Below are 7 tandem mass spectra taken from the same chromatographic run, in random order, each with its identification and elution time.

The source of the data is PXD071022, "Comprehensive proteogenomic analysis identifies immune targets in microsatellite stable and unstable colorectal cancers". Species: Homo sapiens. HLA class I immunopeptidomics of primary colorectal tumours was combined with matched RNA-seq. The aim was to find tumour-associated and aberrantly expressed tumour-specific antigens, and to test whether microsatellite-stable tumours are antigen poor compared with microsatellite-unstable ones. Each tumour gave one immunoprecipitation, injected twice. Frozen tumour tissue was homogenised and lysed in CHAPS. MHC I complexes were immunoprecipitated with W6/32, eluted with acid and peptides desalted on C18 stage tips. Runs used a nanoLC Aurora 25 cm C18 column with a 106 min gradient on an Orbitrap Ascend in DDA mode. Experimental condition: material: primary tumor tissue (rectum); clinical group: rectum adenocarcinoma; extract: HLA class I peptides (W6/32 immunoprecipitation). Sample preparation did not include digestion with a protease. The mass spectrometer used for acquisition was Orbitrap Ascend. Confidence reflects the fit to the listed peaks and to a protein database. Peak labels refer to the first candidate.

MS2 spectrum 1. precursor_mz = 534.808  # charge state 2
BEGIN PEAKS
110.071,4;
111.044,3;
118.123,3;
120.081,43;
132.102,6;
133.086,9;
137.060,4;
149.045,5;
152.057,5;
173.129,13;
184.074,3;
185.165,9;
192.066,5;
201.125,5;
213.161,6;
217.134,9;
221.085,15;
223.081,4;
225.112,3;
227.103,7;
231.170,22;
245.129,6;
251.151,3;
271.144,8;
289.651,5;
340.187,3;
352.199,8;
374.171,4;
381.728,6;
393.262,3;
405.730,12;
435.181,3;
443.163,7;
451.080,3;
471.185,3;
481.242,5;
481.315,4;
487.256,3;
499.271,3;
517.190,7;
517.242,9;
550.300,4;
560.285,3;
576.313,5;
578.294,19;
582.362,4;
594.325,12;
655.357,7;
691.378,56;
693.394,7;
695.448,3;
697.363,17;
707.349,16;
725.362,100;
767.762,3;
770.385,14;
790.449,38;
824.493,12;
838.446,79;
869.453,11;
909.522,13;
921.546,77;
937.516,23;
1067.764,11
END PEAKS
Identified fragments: 132.102 is y1, 231.170 is y2, 481.315 is y4, 582.362 is y5, 695.448 is y6, 824.493 is y7, 921.546 is y8, 245.129 is b2, 374.171 is b3, 487.256 is b4, 725.362 is b6, 838.446 is b7, 937.516 is b8, 213.161 is y2-H2O, 707.349 is b6-H2O, 217.134 is a2, 909.522 is a8, 227.103 is internal-PE, 251.151 is internal-HI, 340.187 is internal-PEI, 352.199 is internal-ITH, 481.242 is internal-EITH, 578.294 is internal-PEITH, 691.378 is internal-PEITHI, 110.071 is Imm-H, 120.081 is Imm-F
Likeliest peptide: FPEITHIVI
Certainty: 0.99
tR = 104.8 min

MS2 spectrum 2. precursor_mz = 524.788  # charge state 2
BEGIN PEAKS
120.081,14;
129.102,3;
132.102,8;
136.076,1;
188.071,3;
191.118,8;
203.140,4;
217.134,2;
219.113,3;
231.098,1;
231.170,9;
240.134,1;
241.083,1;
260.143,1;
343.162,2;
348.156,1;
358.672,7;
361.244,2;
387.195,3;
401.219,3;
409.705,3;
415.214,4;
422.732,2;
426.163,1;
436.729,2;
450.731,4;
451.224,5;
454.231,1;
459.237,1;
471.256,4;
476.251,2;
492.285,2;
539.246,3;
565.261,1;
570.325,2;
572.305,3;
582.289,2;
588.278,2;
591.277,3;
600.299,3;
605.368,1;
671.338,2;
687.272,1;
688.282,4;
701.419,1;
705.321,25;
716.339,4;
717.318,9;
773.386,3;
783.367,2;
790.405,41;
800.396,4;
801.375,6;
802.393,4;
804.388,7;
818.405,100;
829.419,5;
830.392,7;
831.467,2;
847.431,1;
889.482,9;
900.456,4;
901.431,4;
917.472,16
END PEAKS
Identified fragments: 132.102 is y1, 231.170 is y2, 701.419 is y6, 219.113 is b2, 348.156 is b3, 476.251 is b4, 591.277 is b5, 705.321 is b6, 818.405 is b7, 409.705 is b7^2+, 917.472 is b8, 459.237 is b8^2+, 800.396 is b7-H2O, 801.375 is b7-NH3, 450.731 is b8-NH3^2+, 191.118 is a2, 790.405 is a7, 889.482 is a8, 343.162 is internal-DNI, 471.256 is internal-KDNI, 120.081 is Imm-F
Likeliest peptide: FAEKDNIVL
Certainty: 0.99
tR = 69.3 min

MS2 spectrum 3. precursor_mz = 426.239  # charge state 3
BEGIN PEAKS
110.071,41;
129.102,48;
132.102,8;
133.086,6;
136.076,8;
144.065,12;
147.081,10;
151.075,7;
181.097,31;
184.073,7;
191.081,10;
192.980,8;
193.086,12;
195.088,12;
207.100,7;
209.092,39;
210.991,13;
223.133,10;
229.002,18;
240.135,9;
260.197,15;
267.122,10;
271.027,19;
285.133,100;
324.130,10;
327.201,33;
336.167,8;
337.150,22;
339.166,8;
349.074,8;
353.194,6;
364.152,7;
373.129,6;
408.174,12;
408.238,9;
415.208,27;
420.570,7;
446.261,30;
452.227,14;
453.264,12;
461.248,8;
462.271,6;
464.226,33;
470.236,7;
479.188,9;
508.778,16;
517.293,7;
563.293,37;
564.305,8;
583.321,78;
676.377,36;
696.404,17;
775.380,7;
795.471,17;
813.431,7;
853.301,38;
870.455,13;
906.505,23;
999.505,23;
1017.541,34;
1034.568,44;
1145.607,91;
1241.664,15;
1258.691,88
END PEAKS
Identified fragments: 132.102 is y1, 260.197 is y2, 446.261 is y4, 583.321 is y5, 696.404 is y6, 795.471 is y7, 462.271 is y8^2+, 1145.607 is b10, 906.505 is y8-NH3, 453.264 is y8-H2O^2+, 1034.568 is y9-NH3, 517.293 is y9-H2O^2+, 209.092 is b2-NH3, 336.167 is b3-H2O, 337.150 is b3-NH3, 464.226 is b4-H2O, 563.293 is b5-H2O, 676.377 is b6-H2O, 813.431 is b7-H2O, 870.455 is b8-H2O, 999.505 is b9-H2O, 564.305 is b10-H2O^2+, 195.088 is internal-HG, 324.130 is internal-HGE, 452.227 is internal-HGEK, 110.071 is Imm-H
Likeliest peptide: QPQQVIHGEKL
Certainty: 0.99
tR = 41.2 min

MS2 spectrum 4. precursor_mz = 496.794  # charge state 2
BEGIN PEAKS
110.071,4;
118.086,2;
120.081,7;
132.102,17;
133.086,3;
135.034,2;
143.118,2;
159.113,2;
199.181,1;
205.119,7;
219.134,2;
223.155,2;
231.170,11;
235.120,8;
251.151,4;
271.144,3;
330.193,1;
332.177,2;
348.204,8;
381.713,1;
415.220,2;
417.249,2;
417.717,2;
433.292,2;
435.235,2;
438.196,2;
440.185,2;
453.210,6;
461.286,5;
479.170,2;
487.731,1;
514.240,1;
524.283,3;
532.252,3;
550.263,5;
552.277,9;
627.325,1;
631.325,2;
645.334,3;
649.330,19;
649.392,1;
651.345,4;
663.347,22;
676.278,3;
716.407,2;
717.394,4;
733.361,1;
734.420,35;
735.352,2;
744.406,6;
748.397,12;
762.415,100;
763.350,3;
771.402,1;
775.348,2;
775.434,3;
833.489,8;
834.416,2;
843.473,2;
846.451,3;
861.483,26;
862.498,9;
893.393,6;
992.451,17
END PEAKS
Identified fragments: 132.102 is y1, 231.170 is y2, 348.204 is b3, 461.286 is b4, 663.347 is b6, 332.177 is b6^2+, 762.415 is b7, 381.713 is b7^2+, 861.483 is b8, 330.193 is b3-H2O, 645.334 is b6-H2O, 744.406 is b7-H2O, 843.473 is b8-H2O, 433.292 is a4, 734.420 is a7, 833.489 is a8, 223.155 is internal-HI-CO, 235.120 is internal-PH, 251.151 is internal-HI, 415.220 is internal-ISDV, 435.235 is internal-PHIS, 453.210 is internal-HISD, 550.263 is internal-PHISD, 649.330 is internal-PHISDV, 110.071 is Imm-H
Likeliest peptide: LPHISDVVL
Certainty: 0.99
tR = 90.9 min

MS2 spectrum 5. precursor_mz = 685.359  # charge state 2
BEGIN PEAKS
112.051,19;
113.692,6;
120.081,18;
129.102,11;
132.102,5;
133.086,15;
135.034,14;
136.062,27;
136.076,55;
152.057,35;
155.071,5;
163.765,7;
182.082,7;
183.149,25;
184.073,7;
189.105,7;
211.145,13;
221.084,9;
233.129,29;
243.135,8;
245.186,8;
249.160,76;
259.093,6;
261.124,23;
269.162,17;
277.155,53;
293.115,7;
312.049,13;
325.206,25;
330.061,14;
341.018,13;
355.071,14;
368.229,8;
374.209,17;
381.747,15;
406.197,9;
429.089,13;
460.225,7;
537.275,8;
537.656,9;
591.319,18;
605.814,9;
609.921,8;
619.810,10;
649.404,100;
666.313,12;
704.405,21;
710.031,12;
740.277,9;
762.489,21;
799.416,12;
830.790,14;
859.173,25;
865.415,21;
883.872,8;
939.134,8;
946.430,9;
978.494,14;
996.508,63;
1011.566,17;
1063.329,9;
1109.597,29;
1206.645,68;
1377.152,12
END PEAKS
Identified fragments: 132.102 is y1, 245.186 is y2, 591.319 is y5, 704.405 is y6, 996.508 is y8, 1109.597 is y9, 1206.645 is y10, 261.124 is b2, 374.209 is b3, 537.275 is b4, 666.313 is b5, 619.810 is b10^2+, 978.494 is y8-H2O, 233.129 is a2, 406.197 is internal-IYE, 460.225 is internal-IKDC, 136.076 is Imm-Y
Likeliest peptide: YPIYEIKDCLL
Certainty: 0.99
tR = 112.8 min

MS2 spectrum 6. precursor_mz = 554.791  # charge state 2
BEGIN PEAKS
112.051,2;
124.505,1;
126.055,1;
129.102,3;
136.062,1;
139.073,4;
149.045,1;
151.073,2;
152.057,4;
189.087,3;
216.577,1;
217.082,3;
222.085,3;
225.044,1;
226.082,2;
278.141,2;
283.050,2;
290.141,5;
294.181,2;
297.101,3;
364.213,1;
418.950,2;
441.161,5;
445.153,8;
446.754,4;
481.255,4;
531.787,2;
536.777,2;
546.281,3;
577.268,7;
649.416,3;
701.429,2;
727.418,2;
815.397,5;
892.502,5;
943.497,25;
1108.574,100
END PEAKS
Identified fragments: 294.181 is y2, 649.416 is y5, 892.502 is y7, 446.754 is y7^2+, 217.082 is b2, 815.397 is b7, 943.497 is b8, 189.087 is a2, 546.281 is prec-NH3^2+, 1108.574 is prec
Likeliest peptide: SENEARKKF
Certainty: 0.95
tR = 11.8 min

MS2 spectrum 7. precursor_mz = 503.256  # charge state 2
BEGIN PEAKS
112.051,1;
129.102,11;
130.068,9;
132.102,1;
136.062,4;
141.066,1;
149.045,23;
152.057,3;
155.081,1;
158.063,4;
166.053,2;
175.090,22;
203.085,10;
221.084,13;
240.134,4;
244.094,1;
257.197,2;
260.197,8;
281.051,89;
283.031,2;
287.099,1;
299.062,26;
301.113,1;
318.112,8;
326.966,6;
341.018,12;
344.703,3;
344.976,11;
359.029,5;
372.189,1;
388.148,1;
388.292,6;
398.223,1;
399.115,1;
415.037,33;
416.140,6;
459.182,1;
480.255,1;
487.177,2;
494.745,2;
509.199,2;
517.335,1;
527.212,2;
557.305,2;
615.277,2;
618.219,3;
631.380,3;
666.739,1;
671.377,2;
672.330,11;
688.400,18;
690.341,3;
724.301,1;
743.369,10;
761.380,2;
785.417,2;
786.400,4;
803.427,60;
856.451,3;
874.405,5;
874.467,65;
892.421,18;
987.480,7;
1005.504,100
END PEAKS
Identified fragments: 132.102 is y1, 260.197 is y2, 388.292 is y3, 517.335 is y4, 631.380 is y5, 688.400 is y6, 344.703 is y6^2+, 803.427 is y7, 874.467 is y8, 203.085 is b2, 318.112 is b3, 618.219 is b6, 874.405 is b8, 671.377 is y6-NH3, 785.417 is y7-H2O, 786.400 is y7-NH3, 856.451 is y8-H2O, 175.090 is a2, 494.745 is prec-NH3^2+, 1005.504 is prec, 244.094 is internal-ADG, 287.099 is internal-DGN, 301.113 is internal-GNE, 372.189 is internal-NEK, 416.140 is internal-DGNE
Likeliest peptide: MADGNEKKL
Certainty: 0.99
tR = 17.0 min